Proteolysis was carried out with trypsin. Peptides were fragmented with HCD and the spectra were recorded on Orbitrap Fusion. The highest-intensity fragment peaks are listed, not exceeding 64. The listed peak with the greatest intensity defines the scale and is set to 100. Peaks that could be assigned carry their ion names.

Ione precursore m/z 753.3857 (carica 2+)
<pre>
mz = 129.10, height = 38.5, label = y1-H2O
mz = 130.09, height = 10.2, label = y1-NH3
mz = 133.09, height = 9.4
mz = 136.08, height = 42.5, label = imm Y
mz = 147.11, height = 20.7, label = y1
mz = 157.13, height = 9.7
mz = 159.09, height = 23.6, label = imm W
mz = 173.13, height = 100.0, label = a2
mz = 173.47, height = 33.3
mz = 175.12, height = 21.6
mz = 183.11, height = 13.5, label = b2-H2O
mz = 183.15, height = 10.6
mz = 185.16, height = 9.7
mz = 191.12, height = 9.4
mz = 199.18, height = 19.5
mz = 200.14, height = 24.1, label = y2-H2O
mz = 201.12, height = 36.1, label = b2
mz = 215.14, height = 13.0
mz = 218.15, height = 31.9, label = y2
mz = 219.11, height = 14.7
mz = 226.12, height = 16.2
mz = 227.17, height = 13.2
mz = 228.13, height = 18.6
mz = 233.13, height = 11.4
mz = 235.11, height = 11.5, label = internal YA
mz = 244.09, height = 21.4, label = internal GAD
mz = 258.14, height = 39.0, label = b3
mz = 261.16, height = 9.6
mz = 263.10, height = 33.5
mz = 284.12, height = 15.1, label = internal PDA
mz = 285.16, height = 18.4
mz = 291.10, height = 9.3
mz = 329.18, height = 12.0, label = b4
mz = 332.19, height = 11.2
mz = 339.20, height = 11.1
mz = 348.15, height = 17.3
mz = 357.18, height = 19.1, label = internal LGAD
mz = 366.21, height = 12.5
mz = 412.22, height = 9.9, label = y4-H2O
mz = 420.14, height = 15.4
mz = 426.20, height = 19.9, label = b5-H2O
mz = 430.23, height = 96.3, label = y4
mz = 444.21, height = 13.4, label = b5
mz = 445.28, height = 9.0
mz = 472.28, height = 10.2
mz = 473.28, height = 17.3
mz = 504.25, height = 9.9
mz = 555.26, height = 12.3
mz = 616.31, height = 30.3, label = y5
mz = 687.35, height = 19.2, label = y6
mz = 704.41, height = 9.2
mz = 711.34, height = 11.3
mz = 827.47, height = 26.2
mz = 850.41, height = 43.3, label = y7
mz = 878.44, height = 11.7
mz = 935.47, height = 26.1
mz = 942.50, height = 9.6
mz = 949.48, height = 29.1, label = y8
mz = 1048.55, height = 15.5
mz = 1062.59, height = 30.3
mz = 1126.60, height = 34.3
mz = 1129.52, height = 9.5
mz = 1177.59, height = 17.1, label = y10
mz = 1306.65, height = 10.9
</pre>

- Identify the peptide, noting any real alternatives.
  SLGADLVYAWPDAK (confidence 0.99)

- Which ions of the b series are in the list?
  b2, b3, b4 and b5.

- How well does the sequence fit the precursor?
  Theoretical m/z = 753.3854, thus error = +0.4 ppm.

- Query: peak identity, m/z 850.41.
  It is y7 at m/z 850.41: the last 7 residues (YAWPDAK), charge 1+.